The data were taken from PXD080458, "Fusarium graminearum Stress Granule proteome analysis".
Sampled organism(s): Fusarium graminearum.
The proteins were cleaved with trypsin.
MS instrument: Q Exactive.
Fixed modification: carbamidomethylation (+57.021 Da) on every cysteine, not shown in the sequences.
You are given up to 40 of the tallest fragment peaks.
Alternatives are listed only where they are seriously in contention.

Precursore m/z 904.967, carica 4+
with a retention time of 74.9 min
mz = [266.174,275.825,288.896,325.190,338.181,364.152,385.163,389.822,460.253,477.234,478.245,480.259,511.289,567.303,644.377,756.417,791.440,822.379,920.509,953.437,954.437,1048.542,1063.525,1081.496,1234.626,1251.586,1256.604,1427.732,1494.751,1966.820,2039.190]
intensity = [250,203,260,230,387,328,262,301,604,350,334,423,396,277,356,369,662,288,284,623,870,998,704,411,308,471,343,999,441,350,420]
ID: SLISQLNPLNYMFPDLSQKPAPNQEFALPTSR
Probability correct: 60%
Fragment annotation: [(325.190, "int. LNP"), (460.253, "y4"), (511.289, "b5-H2O"), (644.377, "y6"), (756.417, "b7"), (791.440, "y7"), (1048.542, "y9"), (1427.732, "y13")]